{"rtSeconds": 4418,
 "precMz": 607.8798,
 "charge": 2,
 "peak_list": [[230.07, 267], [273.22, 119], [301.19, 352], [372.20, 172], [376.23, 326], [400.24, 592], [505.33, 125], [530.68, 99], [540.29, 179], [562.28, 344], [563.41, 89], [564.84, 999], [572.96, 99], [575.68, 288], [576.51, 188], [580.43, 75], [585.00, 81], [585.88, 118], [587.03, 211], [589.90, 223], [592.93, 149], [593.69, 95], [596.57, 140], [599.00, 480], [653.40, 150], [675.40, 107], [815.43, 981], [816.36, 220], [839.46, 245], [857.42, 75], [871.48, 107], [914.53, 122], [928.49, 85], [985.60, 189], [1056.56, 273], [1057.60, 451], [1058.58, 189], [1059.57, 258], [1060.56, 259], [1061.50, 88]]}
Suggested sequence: [TMT6plex]-GGPVLGEK[TMT6plex]
Estimated probability: 0.99
Modified residues: a TMT 6/10/11-plex tag on the N-terminus and a TMT 6/10/11-plex tag on K8 | Chemical formula: C49[13C]8H97N11[15N]2O15 | Monoisotopic mass: 1213.7436 Da | Mass error: +1.2 ppm | Source protein: Protein O-linked-mannose beta-1,2-N-acetylglucosaminyltransferase 1 (Pomgnt1, Q91X88) | Location: 217-224 | Measured neutral mass: 1213.745 Da | Stretches of unproven order: P3-V4
Peak annotations: 376.23 is y1+, 505.33 is y2+, 562.28 is y3+, 675.40 is y4+, 871.48 is y6+, 928.49 is y7+, 540.29 is b4+, 653.40 is b5+, 839.46 is b7+, 599.00 is precursor-H2O++, 563.41 is y3+ iso1

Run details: The origin of the sample is Mus musculus. Digestion enzyme: trypsin. Tandem mass spectra were obtained on Orbitrap Fusion Lumos by means of CID fragmentation. The fragment scans are low resolution (about ±0.5 m/z).